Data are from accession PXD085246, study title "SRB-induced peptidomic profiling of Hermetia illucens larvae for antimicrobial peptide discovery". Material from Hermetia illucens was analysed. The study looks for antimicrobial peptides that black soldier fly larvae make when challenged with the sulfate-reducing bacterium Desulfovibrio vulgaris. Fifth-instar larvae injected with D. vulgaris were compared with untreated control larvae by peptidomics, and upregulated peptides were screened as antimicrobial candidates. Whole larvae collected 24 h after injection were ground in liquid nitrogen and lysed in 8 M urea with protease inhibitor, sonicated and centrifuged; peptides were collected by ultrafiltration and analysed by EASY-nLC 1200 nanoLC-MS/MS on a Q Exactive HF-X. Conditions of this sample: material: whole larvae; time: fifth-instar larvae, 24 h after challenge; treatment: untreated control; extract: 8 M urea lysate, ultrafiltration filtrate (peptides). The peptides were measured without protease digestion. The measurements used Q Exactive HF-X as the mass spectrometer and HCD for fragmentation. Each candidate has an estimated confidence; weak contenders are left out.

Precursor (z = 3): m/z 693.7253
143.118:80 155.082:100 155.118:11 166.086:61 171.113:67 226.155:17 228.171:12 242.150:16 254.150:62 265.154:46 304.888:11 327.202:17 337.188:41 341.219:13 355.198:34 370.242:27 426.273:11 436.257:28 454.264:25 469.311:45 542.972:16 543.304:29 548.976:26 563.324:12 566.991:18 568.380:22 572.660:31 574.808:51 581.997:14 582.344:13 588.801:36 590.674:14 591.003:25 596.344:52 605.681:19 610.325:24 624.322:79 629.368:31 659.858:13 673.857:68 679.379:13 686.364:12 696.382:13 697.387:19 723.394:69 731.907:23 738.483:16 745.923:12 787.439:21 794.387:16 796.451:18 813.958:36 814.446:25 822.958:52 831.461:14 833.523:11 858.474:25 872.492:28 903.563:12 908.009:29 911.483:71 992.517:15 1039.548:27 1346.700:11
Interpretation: PGVTVKDVDQHAVVKAVAVF
Reliability: 99%
Alternative assignments: none found
Mods: none
Calculated mass: 2078.1524 Da
Mass error: +0.8 ppm
Backbone bonds with an ion: 17 of 19
From protein: 40S ribosomal protein S19a (HERILL_LOCUS10445, A0A7R8UVJ5)
Residues: 2-21
Precursor neutral mass: 2078.154 Da
Residues the ladder does not order: P1-G2, K6-D7
Matched peaks:
mz,ion
143.118,int. AV-CO
155.082,b(2)
166.086,y(1)
171.113,int. AV
226.155,a(3)
228.171,int. VK
242.150,int. AVA
254.150,b(3)
265.154,y(2)
327.202,a(4)
337.188,b(4)-H2O
341.219,int. AVAV
355.198,b(4)
426.273,a(5)
436.257,b(5)-H2O
454.264,b(5)
588.801,b(11)++
624.322,b(12)++
673.857,b(13)++
679.379,b(7)-H2O
697.387,b(7)
723.394,b(14)++
787.439,b(15)++
796.451,b(8)
813.958,b(16)-H2O++
814.446,b(16)-NH3++
822.958,b(16)++
872.492,b(17)++
903.563,y(9)
908.009,b(18)++
911.483,b(9)
1039.548,b(10)
1346.700,b(13)